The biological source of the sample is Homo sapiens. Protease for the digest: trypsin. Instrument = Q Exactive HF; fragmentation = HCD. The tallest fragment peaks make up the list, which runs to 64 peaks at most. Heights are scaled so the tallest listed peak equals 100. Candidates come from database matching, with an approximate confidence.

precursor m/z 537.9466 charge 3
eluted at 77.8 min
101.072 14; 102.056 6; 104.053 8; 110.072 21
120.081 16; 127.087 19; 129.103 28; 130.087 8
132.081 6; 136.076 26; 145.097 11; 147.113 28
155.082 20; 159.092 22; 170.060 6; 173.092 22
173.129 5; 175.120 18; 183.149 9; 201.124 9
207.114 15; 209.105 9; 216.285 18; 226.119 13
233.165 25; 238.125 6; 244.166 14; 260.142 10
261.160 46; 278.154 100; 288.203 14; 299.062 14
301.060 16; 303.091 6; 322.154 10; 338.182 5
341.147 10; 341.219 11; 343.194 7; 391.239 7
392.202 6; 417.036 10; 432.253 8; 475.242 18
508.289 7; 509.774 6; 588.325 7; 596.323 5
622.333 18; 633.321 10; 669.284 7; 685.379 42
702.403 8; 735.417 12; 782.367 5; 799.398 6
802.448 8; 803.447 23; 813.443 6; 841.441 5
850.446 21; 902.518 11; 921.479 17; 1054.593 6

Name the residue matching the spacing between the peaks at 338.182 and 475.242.
The residue mass of histidine (H) is 137.059, which matches the gap of 137.060.

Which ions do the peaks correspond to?
101.072 (Imm-Q); 110.072 (Imm-H); 136.076 (Imm-Y); 159.092 (Imm-W); 175.120 (y1+); 238.125 (y3++); 322.154 (a2+); 338.182 (y2+); 343.194 (y5++); 475.242 (y3+); 588.325 (y4+); 596.323 (y9++); 669.284 (b5-NH3+); 685.379 (y5+); 782.367 (b6-NH3+); 799.398 (b6+); 813.443 (y6+); 1054.593 (y8+)

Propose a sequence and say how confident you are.
1. WYAHQLQPIHYR - 0.99

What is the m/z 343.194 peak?
m/z 343.194: y5++, the last 5 residues (PIHYR), charge 2+.

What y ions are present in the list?
y1, y2, y3, y4, y5, y6, y8 and y9.

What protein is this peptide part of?
MAP kinase-activating death domain protein (MADD, Q8WXG6), residues 582 to 593.

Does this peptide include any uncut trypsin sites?
The peptide contains none.